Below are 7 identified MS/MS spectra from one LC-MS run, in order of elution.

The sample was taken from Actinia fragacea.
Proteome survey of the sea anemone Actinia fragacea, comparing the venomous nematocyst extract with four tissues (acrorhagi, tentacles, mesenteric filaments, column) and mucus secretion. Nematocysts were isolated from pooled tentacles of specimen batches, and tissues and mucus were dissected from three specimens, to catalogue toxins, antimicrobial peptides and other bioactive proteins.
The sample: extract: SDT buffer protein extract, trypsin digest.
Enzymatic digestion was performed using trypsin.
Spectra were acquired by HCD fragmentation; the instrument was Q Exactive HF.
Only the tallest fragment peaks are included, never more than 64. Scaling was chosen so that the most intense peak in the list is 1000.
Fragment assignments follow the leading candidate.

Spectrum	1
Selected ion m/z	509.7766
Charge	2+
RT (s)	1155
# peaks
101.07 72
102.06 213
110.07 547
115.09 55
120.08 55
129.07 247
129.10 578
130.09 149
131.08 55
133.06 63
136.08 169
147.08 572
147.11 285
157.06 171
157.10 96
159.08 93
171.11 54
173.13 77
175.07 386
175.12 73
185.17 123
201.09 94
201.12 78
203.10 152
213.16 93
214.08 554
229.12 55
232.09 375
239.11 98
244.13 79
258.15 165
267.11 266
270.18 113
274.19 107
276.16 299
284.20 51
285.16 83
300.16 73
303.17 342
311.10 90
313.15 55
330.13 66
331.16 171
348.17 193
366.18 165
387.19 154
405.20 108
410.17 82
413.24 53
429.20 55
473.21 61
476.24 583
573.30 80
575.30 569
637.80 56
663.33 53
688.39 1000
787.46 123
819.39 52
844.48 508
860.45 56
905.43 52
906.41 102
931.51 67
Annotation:
147.11  y1
276.16  y2
405.20  y3
476.24  y4
575.30  y5
688.39  y6
787.46  y7
844.48  y8
931.51  y9
175.07  b2
232.09  b3
331.16  b4
129.10  y1-18
130.09  y1-17
258.15  y2-18
387.19  y3-18
157.06  b2-18
214.08  b3-18
313.15  b4-18
147.08  a2
303.17  a4
157.10  internal-GV
171.11  internal-VA
185.17  internal-VL-28
201.09  internal-AE
213.16  internal-VL
244.13  internal-SGV
270.18  internal-GVL
284.20  internal-LVA
300.16  internal-VAE
330.13  internal-AEE
413.24  internal-LVAE
429.20  internal-VAEE
102.06  imm E
Likeliest peptide: SSGVLVAEEK
Posterior probability: 0.99
Runners-up: none found
Monoisotopic mass: 1017.5342 Da | Precursor mass error: +4.3 ppm | Share of listed intensity explained: 71% | Bonds covered: 9 of 9 | Source protein: Prefoldin subunit 2-like (LOC116291825, A0A6P8HEP8) | Position in protein: 140-149

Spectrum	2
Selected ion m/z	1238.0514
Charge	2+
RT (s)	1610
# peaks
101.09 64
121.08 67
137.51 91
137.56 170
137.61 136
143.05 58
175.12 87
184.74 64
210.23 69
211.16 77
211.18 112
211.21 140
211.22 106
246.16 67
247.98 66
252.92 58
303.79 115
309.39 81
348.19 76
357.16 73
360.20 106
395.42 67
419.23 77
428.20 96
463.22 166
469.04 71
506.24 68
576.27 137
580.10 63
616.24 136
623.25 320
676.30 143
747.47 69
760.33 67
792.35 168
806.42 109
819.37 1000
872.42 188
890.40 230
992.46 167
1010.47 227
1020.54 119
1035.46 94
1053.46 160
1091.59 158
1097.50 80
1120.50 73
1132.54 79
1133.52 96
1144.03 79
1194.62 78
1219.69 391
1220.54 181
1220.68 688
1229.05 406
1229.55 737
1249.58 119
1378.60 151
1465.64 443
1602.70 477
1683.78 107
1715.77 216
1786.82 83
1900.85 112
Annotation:
175.12  y1
246.16  y2
360.20  y3
576.27  y5
792.35  y7
992.46  y9
1120.50  y10
1249.58  y11
1378.60  y12
1465.64  y13
1602.70  y14
1715.77  y15
1786.82  y16
1900.85  y17
1144.03  y20^2
760.33  b7
1010.47  b9
1097.50  b10
1683.78  b15
428.20  b4-18
1229.05  precursor-18^2
1229.55  precursor-17^2
Likeliest peptide: GMKEENALHSEEQTVSESENAR
Posterior probability: 0.90
Runners-up: none found
Monoisotopic mass: 2474.0980 Da | Precursor mass error: -3.9 ppm | Share of listed intensity explained: 40% | Bonds covered: 15 of 21 | Source protein: Lethal(2) giant larvae protein homolog 1-like isoform X1 (LOC116296285, A0A6P8I5D4) | Position in protein: 1074-1095

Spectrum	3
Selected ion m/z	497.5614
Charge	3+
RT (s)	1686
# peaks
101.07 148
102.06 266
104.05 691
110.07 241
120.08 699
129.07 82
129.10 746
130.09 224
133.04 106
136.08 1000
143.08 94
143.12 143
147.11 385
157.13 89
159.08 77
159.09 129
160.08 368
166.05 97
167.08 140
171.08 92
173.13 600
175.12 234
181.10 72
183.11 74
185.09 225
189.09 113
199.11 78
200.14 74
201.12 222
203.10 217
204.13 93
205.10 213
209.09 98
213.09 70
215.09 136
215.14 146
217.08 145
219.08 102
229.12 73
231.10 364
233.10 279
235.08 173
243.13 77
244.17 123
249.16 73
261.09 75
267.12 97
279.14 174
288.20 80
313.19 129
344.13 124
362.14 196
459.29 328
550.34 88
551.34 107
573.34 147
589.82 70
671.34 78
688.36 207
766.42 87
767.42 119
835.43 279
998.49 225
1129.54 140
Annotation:
147.11  y1
459.29  y4
573.34  y5
688.36  y6
835.43  y7
998.49  y8
1129.54  y9
233.10  b2
362.14  b3
129.10  y1-18
130.09  y1-17
671.34  y6-17
215.09  b2-18
344.13  b3-18
205.10  a2
167.08  internal-PS-18
185.09  internal-PS
203.10  internal-TE-28
213.09  internal-TE-18
231.10  internal-TE
261.09  internal-EM
313.19  internal-PSK
102.06  imm E
104.05  imm M
120.08  imm F
136.08  imm Y
Likeliest peptide: MTEMYFDNPSKK
Posterior probability: 0.99
Runners-up: none found
Monoisotopic mass: 1489.6581 Da | Precursor mass error: +2.8 ppm | Share of listed intensity explained: 60% | Bonds covered: 8 of 11 | Source protein: Uncharacterized protein LOC116307431 (LOC116307431, A0A6P8J1S5) | Position in protein: 112-123

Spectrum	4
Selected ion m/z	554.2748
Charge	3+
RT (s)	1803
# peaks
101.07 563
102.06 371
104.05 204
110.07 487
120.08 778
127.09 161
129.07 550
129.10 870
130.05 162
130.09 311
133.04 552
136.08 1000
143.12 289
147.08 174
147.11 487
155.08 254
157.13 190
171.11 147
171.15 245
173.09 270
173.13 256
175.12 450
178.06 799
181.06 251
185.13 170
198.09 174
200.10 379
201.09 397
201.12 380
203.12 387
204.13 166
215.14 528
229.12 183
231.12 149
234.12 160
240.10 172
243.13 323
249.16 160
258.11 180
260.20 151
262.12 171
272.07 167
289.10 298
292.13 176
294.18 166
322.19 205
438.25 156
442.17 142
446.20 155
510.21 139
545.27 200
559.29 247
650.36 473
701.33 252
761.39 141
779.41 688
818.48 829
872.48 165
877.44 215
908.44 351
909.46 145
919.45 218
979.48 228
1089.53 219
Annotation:
175.12  y1
761.39  y6
919.45  y8
243.13  b2
701.33  y12-17^2
215.14  a2
101.07  imm Q
102.06  imm E
Likeliest peptide: LEQELESAKDDVER
Posterior probability: 0.90
Runners-up: none found
Monoisotopic mass: 1659.7952 Da | Precursor mass error: +4.5 ppm | Share of listed intensity explained: 14% | Bonds covered: 4 of 13 | Source protein: Unconventional myosin-XVIIIa-like (LOC116286766, A0A6P8H9N8) | Position in protein: 1621-1634

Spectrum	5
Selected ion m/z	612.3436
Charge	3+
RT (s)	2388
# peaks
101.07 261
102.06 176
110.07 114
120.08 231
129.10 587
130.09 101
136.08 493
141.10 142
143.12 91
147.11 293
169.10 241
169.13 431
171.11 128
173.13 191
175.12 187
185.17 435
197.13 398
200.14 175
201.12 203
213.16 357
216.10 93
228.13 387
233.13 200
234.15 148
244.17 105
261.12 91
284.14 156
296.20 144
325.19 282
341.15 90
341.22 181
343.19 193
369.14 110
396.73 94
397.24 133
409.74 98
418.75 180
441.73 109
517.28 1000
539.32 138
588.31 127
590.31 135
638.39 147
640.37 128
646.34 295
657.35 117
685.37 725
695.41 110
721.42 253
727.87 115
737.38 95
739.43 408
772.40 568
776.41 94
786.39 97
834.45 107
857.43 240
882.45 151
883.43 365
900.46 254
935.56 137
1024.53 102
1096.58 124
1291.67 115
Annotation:
147.11  y1
234.15  y2
517.28  y4
588.31  y5
685.37  y6
343.19  y6^2
772.40  y7
900.46  y8
1096.58  y10
539.32  b5
638.39  b6
739.43  b7
418.75  b8^2
935.56  b9
129.10  y1-18
130.09  y1-17
882.45  y8-18
883.43  y8-17
441.73  y8-18^2
590.31  y11-18^2
325.19  b3-18
721.42  b7-18
409.74  b8-18^2
141.10  internal-PA-28
169.10  internal-PA
169.13  internal-PV-28
173.13  internal-VT-28
197.13  internal-PV
200.14  internal-VQ-28
201.12  internal-VT
216.10  internal-QS
228.13  internal-VQ
284.14  internal-PW
296.20  internal-PVV
397.24  internal-PVVT
101.07  imm Q
Likeliest peptide: VDKPVVTPVQSPAPWSK
Posterior probability: 0.99
Runners-up: none found
Monoisotopic mass: 1833.9989 Da | Precursor mass error: +5.5 ppm | Share of listed intensity explained: 67% | Bonds covered: 11 of 16 | Source protein: La-related protein 4B-like isoform X1 (LOC116303462, A0A6P8IPR5) | Position in protein: 550-566

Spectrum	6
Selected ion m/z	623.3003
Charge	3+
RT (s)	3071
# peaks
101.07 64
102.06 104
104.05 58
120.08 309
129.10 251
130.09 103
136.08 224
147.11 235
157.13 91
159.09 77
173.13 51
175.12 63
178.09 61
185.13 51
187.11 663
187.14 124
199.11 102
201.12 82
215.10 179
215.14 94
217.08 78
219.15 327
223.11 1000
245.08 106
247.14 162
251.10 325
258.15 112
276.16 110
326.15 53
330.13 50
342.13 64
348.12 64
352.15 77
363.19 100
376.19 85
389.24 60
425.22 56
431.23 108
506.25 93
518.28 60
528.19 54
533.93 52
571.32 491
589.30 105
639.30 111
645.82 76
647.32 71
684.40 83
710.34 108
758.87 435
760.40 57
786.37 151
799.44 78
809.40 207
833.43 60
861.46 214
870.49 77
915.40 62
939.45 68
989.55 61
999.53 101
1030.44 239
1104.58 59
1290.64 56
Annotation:
147.11  y1
276.16  y2
389.24  y3
518.28  y4
647.32  y5
861.46  y7
431.23  y7^2
989.55  y8
1104.58  y9
1290.64  y11
645.82  y11^2
710.34  y12^2
758.87  y13^2
506.25  y13^3
809.40  y14^2
251.10  b2
352.15  b3
129.10  y1-18
130.09  y1-17
258.15  y2-18
223.11  a2
187.14  internal-TL-28
199.11  internal-TP
215.14  internal-TL
217.08  internal-ED-28
245.08  internal-ED
342.13  internal-PED
528.19  internal-PEDAD
102.06  imm E
136.08  imm Y
Likeliest peptide: SYTPEDADKTLEELEK
Posterior probability: 0.99
Runners-up: none found
Monoisotopic mass: 1866.8735 Da | Precursor mass error: +3.0 ppm | Share of listed intensity explained: 52% | Bonds covered: 12 of 15 | Source protein: Nesprin-1-like (LOC116308019, A0A6P8J3K3) | Position in protein: 7931-7946

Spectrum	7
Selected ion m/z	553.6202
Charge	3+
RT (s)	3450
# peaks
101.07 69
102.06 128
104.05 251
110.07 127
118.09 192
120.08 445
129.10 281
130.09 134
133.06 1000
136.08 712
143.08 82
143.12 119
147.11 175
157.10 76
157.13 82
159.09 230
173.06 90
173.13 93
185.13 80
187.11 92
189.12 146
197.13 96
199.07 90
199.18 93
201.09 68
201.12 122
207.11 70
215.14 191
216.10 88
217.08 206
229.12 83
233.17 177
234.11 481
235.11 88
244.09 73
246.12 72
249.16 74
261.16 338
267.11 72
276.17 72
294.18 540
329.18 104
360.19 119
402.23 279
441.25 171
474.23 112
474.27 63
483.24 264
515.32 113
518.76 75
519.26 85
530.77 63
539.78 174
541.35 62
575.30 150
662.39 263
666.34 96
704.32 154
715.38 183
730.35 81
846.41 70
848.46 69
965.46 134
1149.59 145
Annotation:
133.06  y1
234.11  y2
267.11  b2
965.46  b9
483.24  b9^2
539.78  b10^2
1149.59  b11
575.30  b11^2
216.10  y2-18
217.08  y2-17
329.18  y3-18
474.23  b9-18^2
530.77  b10-18^2
102.06  a1
110.07  imm H
136.08  imm Y
Likeliest peptide: EHKGDVVEALAYLTN
Posterior probability: 0.90
Runners-up: none found
Monoisotopic mass: 1657.8312 Da | Precursor mass error: +4.6 ppm | Share of listed intensity explained: 37% | Bonds covered: 6 of 14 | Source protein: Huntingtin-interacting protein K-like (LOC116295739, A0A6P8HVY0) | Position in protein: 88-102